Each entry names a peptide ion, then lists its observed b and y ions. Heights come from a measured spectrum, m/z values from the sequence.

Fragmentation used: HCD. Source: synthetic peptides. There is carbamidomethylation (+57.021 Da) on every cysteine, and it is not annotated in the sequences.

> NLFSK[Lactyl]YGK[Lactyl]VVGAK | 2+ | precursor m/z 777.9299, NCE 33
147.113	21	y1
218.150	6	y2
228.134	60	b2
275.171	46	y3
374.240	42	y4
375.203	50	b3
462.235	3	b4
473.308	27	y5
547.316	4	y9^2+
590.832	3	y10^2+
662.351	2	b5
664.366	2	y11^2+
669.359	2	b11^2+
673.424	10	y6
730.446	72	y7
825.414	5	b6
882.436	2	b7
893.509	100	y8
1093.625	28	y9
1180.657	78	y10
1327.726	53	y11
1337.710	2	b11

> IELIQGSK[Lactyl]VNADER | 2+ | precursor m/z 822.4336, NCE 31
175.119	16	y1
243.134	100	b2
304.162	34	y2
356.218	77	b3
419.188	5	y3
452.230	2	y7^2+
469.302	8	b4
490.226	5	y4
524.257	2	y9^2+
588.286	6	y10^2+
597.361	1	b5
604.269	17	y5
654.382	1	b6
703.337	18	y6
903.453	8	y7
941.530	1	b8
990.485	11	y8
1040.599	1	b9
1047.506	68	y9
1175.565	44	y10
1288.649	17	y11
1401.733	4	y12
1530.776	1	y13

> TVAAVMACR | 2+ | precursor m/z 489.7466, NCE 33
175.119	21	y1
201.123	37	b2
269.117	1	y4^2+
272.160	14	b3
335.150	2	y2
343.198	5	b4
406.187	10	y3
439.223	4	y8^2+
442.266	1	b5
537.227	27	y4
636.296	24	y5
707.333	26	y6
778.370	100	y7
877.438	1	y8

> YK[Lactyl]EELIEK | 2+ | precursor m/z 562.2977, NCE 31
147.113	40	y1
276.155	37	y2
364.187	45	b2
389.239	16	y3
480.766	15	y7^2+
489.245	1	b7^2+
493.229	11	b3
502.324	16	y4
622.272	10	b4
631.366	21	y5
735.356	8	b5
760.409	100	y6
848.440	2	b6
960.525	39	y7
977.483	1	b7

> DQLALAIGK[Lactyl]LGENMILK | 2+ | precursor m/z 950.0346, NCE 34
147.113	21	y1
244.093	100	b2
260.197	16	y2
357.177	83	b3
373.281	9	y3
428.214	54	b4
504.321	5	y4
541.298	14	b5
612.335	22	b6
618.364	12	y5
747.407	13	y6
804.428	28	y7
917.512	26	y8
1117.629	10	y9
1174.650	56	y10
1287.734	32	y11
1358.771	26	y12
1471.855	15	y13

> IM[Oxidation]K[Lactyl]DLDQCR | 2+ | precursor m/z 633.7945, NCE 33
175.119	58	y1
261.127	100	b2
461.243	23	b3
576.270	24	b4
691.319	69	y5
804.381	4	b6

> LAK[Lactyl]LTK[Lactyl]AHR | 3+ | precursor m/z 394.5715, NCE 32
156.593	4	y2^2+
175.119	86	y1
185.128	33	b2
192.111	3	y3^2+
193.126	1	b3^2+
292.169	15	y4^2+
312.178	32	y2
342.693	27	y5^2+
383.215	52	y3
385.245	54	b3
399.235	55	y6^2+
498.329	7	b4
499.293	91	y7^2+
534.812	96	y8^2+
583.331	35	y4
599.376	2	b5
684.379	100	y5
797.463	87	y6

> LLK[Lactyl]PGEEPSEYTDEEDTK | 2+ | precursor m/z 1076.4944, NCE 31
147.113	6	y1
227.175	22	b2
248.160	13	y2
363.187	4	y3
427.292	100	b3
492.230	5	y4
524.344	1	b4
608.746	1	y10^2+
621.273	7	y5
657.273	1	y11^2+
710.408	2	b6
736.300	3	y6
814.826	1	y14^2+
837.347	2	y7
839.451	2	b7
863.352	84	y15^2+
963.410	28	y16^2+
1000.411	11	y8
1023.536	1	b9
1129.453	1	y9
1152.578	2	b10
1216.485	5	y10
1313.538	35	y11
1442.581	3	y12
1571.623	1	y13
1628.645	2	y14
1725.697	47	y15

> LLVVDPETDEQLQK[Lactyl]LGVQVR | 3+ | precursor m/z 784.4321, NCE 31
175.119	24	y1
227.175	80	b2
274.187	11	y2
326.244	32	b3
336.214	2	y6^2+
402.246	26	y3
425.312	7	b4
436.272	4	y7^2+
500.301	1	y8^2+
501.314	15	y4
540.339	13	b5
558.336	100	y5
637.392	1	b6
671.420	66	y6
766.435	10	b7
840.938	2	b14^2+
867.482	1	b8
871.536	44	y7
897.480	6	b15^2+
906.479	4	y15^2+
982.509	4	b9
999.595	54	y8
1013.526	1	y17^2+
1063.060	1	y18^2+
1089.089	1	b19^2+
1111.552	3	b10
1112.679	16	y9
1239.610	9	b11
1240.737	5	y10
1352.694	2	b12
1369.780	2	y11
1480.753	2	b13
1585.854	1	y13
1714.897	1	y14
1811.950	1	y15

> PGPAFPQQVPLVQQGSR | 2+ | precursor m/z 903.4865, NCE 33
155.081	9	b2
175.119	6	y1
252.134	9	b3
319.172	2	y3
323.171	32	b4
447.231	2	y4
470.240	23	b5
567.293	1	b6
575.290	5	y5
620.344	1	y11^2+
668.870	4	y12^2+
674.358	3	y6
695.351	1	b7
742.404	1	y13^2+
787.442	1	y7
823.410	2	b8
884.495	49	y8
922.478	4	b9
983.563	10	y9
1111.622	9	y10
1239.680	6	y11
1336.733	100	y12
1359.742	1	b13
1483.802	10	y13
1554.839	3	y14